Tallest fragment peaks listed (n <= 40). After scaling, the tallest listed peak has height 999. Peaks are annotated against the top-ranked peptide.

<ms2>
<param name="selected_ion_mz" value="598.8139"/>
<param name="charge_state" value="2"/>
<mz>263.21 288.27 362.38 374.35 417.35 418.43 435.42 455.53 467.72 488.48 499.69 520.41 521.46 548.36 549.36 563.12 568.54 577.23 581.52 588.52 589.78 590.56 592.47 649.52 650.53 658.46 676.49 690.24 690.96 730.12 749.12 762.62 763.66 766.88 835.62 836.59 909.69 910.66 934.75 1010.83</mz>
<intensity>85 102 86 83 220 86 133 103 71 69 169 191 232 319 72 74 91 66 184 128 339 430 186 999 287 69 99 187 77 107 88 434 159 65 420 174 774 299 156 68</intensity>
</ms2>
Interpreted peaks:
- y_3 +QAR, 374.35
- y_4 +F, 521.46
- y_5 +A, 592.47
- y_6 +G, 649.52
- y_7 +I, 762.62
- y_8 +F, 909.69
- y_8++, 455.53
- y_9 +T, 1010.83
- b_2 +WT, 288.27
- b_3 +F, 435.42
- b_4 +I, 548.36
- b_6 +GA, 676.49
- b_3-H2O, 417.35
- b_6-H2O, 658.46
- a_4, 520.41
- precursor-H2O++, 589.78
- b_3-H2O 13C, 418.43
- b_4 13C, 549.36
- y_6 13C, 650.53
- y_7 13C, 763.66
- y_8 13C, 910.66
Top candidate: WTFIGAFQAR
Estimated confidence: 99%
PTMs: none
Formula: C58H81N15O13
Theoretical neutral mass: 1195.6138 Da
Mass error: -0.5 ppm
Share of listed intensity explained: 66%
Backbone bonds with an ion: 7 of 9
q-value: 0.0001
Order not fixed by the main ion series: Q8-R10

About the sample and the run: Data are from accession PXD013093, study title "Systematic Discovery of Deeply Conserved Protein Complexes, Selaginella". Sampled organism(s): Selaginella moellendorffii. The enzyme used for digestion was trypsin. Source instrument: Orbitrap Fusion Lumos. Fragments were measured at unit resolution, so match them within 0.5 m/z.